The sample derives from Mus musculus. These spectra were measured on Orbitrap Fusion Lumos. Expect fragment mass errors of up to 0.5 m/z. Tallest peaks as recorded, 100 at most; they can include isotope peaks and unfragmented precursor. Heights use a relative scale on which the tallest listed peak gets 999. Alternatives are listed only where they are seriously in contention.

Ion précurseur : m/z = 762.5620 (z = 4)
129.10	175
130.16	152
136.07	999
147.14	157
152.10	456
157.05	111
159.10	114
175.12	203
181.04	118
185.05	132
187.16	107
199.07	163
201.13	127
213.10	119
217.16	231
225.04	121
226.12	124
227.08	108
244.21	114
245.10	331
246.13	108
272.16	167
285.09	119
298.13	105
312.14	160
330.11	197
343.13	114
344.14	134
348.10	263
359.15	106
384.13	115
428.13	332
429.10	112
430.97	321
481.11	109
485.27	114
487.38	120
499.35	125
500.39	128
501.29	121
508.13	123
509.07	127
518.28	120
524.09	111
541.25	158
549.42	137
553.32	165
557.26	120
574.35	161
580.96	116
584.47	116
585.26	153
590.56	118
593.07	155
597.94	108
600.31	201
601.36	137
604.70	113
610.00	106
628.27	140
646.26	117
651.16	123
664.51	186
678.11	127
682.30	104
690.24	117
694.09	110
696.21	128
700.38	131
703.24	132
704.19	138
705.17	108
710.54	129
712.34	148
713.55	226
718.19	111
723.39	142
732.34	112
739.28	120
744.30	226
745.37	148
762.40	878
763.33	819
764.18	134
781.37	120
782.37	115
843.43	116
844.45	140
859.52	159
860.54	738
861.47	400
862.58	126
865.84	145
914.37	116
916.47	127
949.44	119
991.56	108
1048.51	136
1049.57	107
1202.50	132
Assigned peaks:
mz,ion
129.10,y(1)-H2O
136.07,imm. Y
147.14,y(1)
217.16,a(2)
245.10,b(2)
343.13,y(3)
344.14,b(3)
430.97,y(7) 2+
499.35,y(4)
600.31,y(5)
628.27,b(5)
844.45,b(7)
860.54,y(7)
861.47,y(7) iso1
991.56,y(8)
1048.51,y(9)
1049.57,y(9) iso1
1202.50,b(10)
Candidate sequences:
1. DEVFHTDQDDPSSS[+79.9663]DDEGMPYTRPVK: 55%
2. DEVFHTDQDDPSS[+79.9663]SDDEGMPYTRPVK: 35%
3. DEVFHTDQDDPS[+79.9663]SSDDEGMPYTRPVK: 5%
From protein: WD repeat-containing protein 44 (Wdr44, Q6NVE8); Position in protein: 461-486; Measured neutral mass: 3046.219 Da